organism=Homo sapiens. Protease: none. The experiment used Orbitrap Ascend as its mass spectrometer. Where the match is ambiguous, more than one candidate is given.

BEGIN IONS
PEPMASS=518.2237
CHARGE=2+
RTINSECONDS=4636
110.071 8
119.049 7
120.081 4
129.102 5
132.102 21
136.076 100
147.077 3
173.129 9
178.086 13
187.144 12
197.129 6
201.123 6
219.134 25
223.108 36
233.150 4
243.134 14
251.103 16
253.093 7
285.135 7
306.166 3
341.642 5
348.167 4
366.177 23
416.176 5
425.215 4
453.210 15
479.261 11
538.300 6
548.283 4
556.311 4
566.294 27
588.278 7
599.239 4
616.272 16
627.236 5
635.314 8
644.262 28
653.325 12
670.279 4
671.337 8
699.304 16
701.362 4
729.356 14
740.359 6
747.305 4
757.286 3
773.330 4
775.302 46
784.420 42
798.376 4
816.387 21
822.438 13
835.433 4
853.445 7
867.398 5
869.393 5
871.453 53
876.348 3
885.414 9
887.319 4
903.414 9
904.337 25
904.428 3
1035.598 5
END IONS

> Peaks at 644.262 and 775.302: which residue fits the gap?
Spacing 131.040 -> methionine (M), residue mass 131.040.

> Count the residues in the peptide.
Peptide length = 9 residues.

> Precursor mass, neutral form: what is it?
Subtract 1.00728 from the m/z and multiply the result by 2: 1034.433 Da.

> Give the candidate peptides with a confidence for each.
FHMGGNMEL
Confidence: 99%
Other contenders: none in contention

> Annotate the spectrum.
110.07 → imm. H
120.08 → imm. F
132.10 → y1
243.13 → y2-H2O
285.14 → b2
416.18 → b3
627.24 → b6-NH3
644.26 → b6
747.31 → a7
757.29 → b7-H2O
775.30 → b7
876.35 → a8
887.32 → b8-NH3
904.34 → b8
Likely also present: YSLDHISSL (2+), giving y2 219.13, b2 251.10, y3 306.17, y5 556.31, b5 616.27, y6 671.34, b6 729.36, y7 784.42, b7 816.39, y8 871.45